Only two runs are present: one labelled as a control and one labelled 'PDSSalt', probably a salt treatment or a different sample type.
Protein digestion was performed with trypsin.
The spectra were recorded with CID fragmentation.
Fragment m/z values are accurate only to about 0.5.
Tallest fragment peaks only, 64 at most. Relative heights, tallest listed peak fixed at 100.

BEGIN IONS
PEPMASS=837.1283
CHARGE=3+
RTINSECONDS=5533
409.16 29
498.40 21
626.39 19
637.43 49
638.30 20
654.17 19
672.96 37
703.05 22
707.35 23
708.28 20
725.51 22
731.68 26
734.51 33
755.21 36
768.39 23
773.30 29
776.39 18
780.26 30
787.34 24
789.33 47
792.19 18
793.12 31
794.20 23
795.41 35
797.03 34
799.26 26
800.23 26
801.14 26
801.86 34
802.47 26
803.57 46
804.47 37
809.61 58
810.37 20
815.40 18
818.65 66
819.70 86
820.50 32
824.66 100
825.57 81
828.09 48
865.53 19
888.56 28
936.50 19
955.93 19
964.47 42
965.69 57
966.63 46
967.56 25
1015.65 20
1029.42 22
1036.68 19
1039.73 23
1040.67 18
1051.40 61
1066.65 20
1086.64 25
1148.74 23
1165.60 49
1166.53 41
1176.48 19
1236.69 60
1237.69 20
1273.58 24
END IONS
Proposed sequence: AAVVAEIANNLVAPVIGEANLAAYR (0.90)
PTMs: none | Monoisotopic mass: 2508.3700 Da | Precursor error: -2.8 ppm | Explained intensity: 33% | Residues whose order the peaks leave open: A1-I7, N9-L11, V15-I16, E18-A19, N20-L21, Y24-R25
Matched peaks:
y3 409.16
y6 707.35
y9 964.47
y11 1176.48
y12 1273.58
y12(2+) 637.43
y13(2+) 672.96
b7 654.17
b8 725.51
b11 1066.65
b12 1165.60
b13 1236.69
b16(2+) 773.30
b17(2+) 801.86
b21(2+) 1015.65
b22(2+) 1051.40
b23(2+) 1086.64
b10-NH3 936.50
b17-H2O(2+) 793.12
a7 626.39
b12 isotope 1166.53
b13 isotope 1237.69